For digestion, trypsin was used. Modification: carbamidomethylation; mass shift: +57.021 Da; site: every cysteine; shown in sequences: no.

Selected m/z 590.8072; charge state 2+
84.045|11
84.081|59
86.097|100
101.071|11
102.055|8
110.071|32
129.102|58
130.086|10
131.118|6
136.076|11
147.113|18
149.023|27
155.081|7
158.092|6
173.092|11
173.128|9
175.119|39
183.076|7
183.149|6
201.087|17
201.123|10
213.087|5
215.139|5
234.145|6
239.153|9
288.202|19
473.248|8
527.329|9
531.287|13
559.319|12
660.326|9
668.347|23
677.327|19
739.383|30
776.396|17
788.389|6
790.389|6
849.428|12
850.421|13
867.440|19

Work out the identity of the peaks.
y1: 175.119
y2: 288.202
y4: 531.287
y5: 668.347
y6: 739.383
y7: 867.440
b2: 201.087
y1-17: 158.092
y7-18: 849.428
y7-17: 850.421
b2-18: 183.076
a1: 102.055
a2: 173.092
immonium E-18: 84.045
immonium L/I: 86.097
immonium Q: 101.071
immonium H: 110.071

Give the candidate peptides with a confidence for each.
EAIQAHNELR (99%)

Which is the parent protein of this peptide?
Venom allergen-like (VAL) 16 protein (A0A3Q0KKQ2), residues 9 to 18.